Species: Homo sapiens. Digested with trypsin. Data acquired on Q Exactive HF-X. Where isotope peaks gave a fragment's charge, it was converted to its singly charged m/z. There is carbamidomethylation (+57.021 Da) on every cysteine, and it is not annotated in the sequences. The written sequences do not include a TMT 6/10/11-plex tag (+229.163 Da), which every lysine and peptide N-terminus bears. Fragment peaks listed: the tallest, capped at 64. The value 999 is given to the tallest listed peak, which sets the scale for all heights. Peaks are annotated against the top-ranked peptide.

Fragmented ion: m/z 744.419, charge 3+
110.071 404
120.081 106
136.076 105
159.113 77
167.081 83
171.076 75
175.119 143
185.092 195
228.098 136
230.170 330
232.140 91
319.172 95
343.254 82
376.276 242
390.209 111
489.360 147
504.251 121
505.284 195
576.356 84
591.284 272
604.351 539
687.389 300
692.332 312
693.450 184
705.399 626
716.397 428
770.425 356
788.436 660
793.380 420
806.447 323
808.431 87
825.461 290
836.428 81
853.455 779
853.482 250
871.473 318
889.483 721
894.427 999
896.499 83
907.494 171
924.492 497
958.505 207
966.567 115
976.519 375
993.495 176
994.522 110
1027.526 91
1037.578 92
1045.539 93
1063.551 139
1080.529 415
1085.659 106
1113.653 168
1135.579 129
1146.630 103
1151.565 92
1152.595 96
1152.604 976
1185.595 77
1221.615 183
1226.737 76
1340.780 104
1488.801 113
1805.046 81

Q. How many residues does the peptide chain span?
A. The peptide is 15 residues long.

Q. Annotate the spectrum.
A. imm. H = 110.07, imm. F = 120.08, cleaved tag = 230.17, y1 = 376.28, y2 = 489.36, y4 = 693.45, b4 = 716.40, y12-H2O^2 = 806.45, a5 = 825.46, b5-NH3 = 836.43, b5 = 853.46, y5 = 853.48, a6 = 896.50, b6 = 924.49, y6 = 966.57, b7 = 1037.58, b8-NH3 = 1135.58, b8 = 1152.60

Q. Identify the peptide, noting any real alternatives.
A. MQINHAIDIICGFLK
How sure: near certain, 99%

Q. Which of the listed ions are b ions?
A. b4, b5, b6, b7 and b8.

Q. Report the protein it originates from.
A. 2'-5'-oligoadenylate synthase 1 (OAS1, P00973), residues 28 to 42.

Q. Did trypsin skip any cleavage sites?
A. Missed cleavages: none.